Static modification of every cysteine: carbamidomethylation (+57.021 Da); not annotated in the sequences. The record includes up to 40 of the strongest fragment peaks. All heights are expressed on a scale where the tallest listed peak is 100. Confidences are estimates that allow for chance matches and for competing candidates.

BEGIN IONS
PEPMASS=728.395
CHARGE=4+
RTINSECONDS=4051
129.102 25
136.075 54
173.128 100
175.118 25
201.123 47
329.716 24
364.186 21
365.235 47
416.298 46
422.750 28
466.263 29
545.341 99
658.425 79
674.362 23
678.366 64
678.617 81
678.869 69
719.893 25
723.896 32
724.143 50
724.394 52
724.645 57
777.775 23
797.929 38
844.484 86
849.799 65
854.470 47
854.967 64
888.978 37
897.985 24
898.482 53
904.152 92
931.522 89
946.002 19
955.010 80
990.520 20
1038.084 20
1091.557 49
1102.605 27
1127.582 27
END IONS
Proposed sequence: SLYSEKEVFIRELISNASDALEKLR - high, 99%
Mods: none | Bonds covered: 14 of 24 | Source protein: Heat shock protein 75 kDa, mitochondrial (TRAP1, Q12931) | Protein positions: 104-128 | Taxon: Homo sapiens
Labelled peaks:
136.08: imm(Y)
173.13: a(2)+
175.12: y(1)+
201.12: b(2)+
329.72: y(5)++
364.19: b(3)+
365.24: y(6)++
416.30: y(3)+
422.75: y(7)++
466.26: y(8)++
545.34: y(4)+
658.43: y(5)+
678.37: y(23)++++
678.62: y(23)++++ 13C
678.87: y(23)++++ 13C2
723.90: prec-H2O++++
724.14: prec-NH3++++
724.39: prec-NH3++++ 13C
724.65: prec-NH3++++ 13C2
777.78: y(20)+++
797.93: b(13)++
844.48: y(7)+
849.80: y(22)+++
854.47: b(14)++
854.97: b(14)++ 13C
888.98: b(15)-H2O++
897.99: b(15)++
904.15: y(23)+++
931.52: y(8)+
946.00: b(16)-H2O++
955.01: b(16)++
990.52: b(17)++
1091.56: b(19)++

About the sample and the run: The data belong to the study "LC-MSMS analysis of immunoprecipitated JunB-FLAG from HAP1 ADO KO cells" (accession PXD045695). The sample was taken from Homo sapiens. Sample details: strain: HAP1; material: cells; genotype: ADO knockout, transfected with JUNB-FLAG plasmid; health: chronic myelogenous leukemia derived cell line; treatment: non-targeting control siRNA; dose: 25 nM siRNA; medium: IMDM; extract: JUNB-FLAG immunoprecipitation (Flag-Trap), Arg-C digest. The spectra come from Orbitrap Eclipse, and fragmentation was by HCD.